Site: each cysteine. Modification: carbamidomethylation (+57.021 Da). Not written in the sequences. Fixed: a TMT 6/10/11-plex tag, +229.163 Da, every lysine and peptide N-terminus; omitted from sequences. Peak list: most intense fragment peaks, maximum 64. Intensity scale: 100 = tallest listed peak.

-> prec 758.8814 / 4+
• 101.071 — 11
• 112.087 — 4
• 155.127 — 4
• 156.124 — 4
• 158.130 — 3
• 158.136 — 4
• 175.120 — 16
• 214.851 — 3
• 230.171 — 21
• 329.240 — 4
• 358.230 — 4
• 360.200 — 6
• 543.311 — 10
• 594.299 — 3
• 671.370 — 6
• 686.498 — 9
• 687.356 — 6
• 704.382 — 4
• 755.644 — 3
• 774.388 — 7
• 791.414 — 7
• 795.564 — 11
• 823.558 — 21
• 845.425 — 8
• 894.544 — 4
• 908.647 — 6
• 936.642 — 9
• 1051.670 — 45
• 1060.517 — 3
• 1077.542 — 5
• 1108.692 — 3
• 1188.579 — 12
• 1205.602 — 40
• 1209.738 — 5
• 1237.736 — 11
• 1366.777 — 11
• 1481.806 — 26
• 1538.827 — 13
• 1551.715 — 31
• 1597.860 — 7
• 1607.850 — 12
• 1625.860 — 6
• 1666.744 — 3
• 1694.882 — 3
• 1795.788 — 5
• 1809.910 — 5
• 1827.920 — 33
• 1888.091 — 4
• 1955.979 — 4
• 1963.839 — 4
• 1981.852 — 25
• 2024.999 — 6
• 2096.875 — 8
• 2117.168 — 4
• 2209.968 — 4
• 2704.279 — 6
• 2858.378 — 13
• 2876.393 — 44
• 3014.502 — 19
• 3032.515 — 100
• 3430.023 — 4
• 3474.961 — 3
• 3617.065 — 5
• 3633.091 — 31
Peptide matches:
1. VKHLDGEEDGSSDQSQASGTTGGRR, probability 0.99
Chemical formula: C116[13C]8H204N38[15N]2O48 | Intensity explained: 78% | Backbone bonds with an ion: 16 of 24 | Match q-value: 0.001 | From protein: Melanoma-associated antigen D2 (MAGED2, Q9UNF1) | Order taken from the database: S12-D13, S15-A17, G19-R24
Fragment annotation: immonium Q (101.071); immonium R-NH3 (112.087); y1 (175.120); cleaved tag (230.171); b1 (329.240); y12-H2O 2+ (594.299); b2 (686.498); y7-NH3 (687.356); y7 (704.382); y8-NH3 (774.388); y8 (791.414); a3 (795.564); b3 (823.558); y9-NH3 (845.425); a4 (908.647); b4 (936.642); b5 (1051.670); y11-NH3 (1060.517); y11 (1077.542); b6 (1108.692); y12-NH3 (1188.579); y12 (1205.602); a7 (1209.738); b7 (1237.736); b8 (1366.777); b9 (1481.806); b10 (1538.827); y16 (1551.715); a11 (1597.860); b11-H2O (1607.850); b11 (1625.860); y17 (1666.744); b12-H2O (1694.882); y18 (1795.788); b13-H2O (1809.910); b13 (1827.920); b14 (1955.979); y20-H2O (1963.839); y20 (1981.852); b15-H2O (2024.999); y21 (2096.875); y22 (2209.968); y24 (2704.279); b24 (2858.378); p (3032.515)

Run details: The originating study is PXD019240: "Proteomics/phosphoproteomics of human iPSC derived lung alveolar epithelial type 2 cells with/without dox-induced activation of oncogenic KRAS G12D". The sample derives from Homo sapiens. Conditions of this sample: strain: iPSC line with NKX2-1 GFP and SFTPC tdTomato reporters; material: iPSC-derived alveolar epithelial type 2 cells; genotype: doxycycline-inducible KRAS G12D in AAVS1; extract: whole proteome; tmt mix: doxycycline vs vehicle. Digestion protease: trypsin. MS/MS acquired on Q Exactive HF-X. These are deconvoluted peaks, so an ion of higher charge, the precursor included, can appear at its 1+ m/z.